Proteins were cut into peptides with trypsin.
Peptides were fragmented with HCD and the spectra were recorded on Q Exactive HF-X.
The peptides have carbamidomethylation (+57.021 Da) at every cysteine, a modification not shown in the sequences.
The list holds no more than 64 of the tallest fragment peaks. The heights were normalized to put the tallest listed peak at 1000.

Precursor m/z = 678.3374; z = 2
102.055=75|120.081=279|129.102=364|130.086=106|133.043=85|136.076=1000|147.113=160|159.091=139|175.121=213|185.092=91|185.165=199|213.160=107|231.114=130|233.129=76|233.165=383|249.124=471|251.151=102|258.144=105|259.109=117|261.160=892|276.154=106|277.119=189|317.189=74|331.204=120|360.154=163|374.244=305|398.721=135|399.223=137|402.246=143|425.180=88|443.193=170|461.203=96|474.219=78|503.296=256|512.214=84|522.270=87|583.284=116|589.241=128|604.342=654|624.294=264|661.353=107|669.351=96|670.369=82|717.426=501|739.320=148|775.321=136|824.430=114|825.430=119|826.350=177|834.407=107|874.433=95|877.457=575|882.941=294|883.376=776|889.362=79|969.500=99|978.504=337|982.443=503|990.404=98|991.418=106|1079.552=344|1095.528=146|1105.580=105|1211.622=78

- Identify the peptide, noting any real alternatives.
  EFTTCLTTAGVR
Reliability: confident

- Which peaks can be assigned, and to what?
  [(102.055, "a1+"), (120.081, "immonium F"), (133.043, "immonium C(cam)"), (175.121, "y1+"), (249.124, "a2+"), (259.109, "b2-H2O+"), (277.119, "b2+"), (360.154, "b3-H2O+"), (402.246, "y4+"), (461.203, "b4-H2O+"), (503.296, "y5+"), (604.342, "y6+"), (717.426, "y7+"), (877.457, "y8+"), (978.504, "y9+"), (1079.552, "y10+")]

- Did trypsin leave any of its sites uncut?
  No.